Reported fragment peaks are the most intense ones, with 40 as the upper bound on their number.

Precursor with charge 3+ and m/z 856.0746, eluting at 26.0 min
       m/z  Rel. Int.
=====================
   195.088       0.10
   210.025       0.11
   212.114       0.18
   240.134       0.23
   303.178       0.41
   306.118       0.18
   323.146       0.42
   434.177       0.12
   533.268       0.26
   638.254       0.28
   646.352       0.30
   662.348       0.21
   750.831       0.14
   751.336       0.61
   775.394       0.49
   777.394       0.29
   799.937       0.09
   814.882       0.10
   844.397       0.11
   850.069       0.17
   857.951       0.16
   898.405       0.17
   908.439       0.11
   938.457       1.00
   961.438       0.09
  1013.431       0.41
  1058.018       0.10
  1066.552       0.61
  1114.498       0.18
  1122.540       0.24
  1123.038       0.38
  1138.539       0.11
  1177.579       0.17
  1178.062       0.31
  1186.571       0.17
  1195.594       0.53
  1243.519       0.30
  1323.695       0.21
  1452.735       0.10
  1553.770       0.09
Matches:
  H(cam)QEGEIFDTEKEKYEITEQR	moderate
  (cam)-HQEGEIFDTEKEKYEITEQR	very low
The peaks do not settle the modification site.
From protein: Large ribosomal subunit protein eL6 (RPL6, Q02878)
Labelled peaks for the first candidate: {"y2": 303.178, "b2-NH3": 306.118, "b2": 323.146, "b3-H2O": 434.177, "y4": 533.268, "b5": 638.254, "y5": 646.352, "y10 2+": 662.348, "b12 2+": 750.831, "b6": 751.336, "y6": 775.394, "y12 2+": 777.394, "b13 2+": 814.882, "precursor-H2O 3+": 850.069, "b7": 898.405, "y14 2+": 908.439, "y7": 938.457, "b8": 1013.431, "y17 2+": 1058.018, "y8": 1066.552, "y18 2+": 1122.540, "y18 2+ 13C": 1123.038, "y9-H2O": 1177.579, "y19-NH3 2+": 1178.062, "y19 2+": 1186.571, "y9": 1195.594, "b10": 1243.519, "y10": 1323.695, "y11": 1452.735, "y12": 1553.770}

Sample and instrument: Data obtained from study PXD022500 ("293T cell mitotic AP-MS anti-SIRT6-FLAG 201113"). The sample material stems from Homo sapiens. Recorded for this sample: strain: HEK293T; material: cells; treatment: paclitaxel (mitotic arrest); time: mitosis; medium: DMEM with 10% fetal bovine serum; extract: anti-FLAG immunoprecipitation, in-gel digest. Proteins were digested with trypsin. Peptides were fragmented with HCD and the spectra were recorded on Q Exactive HF.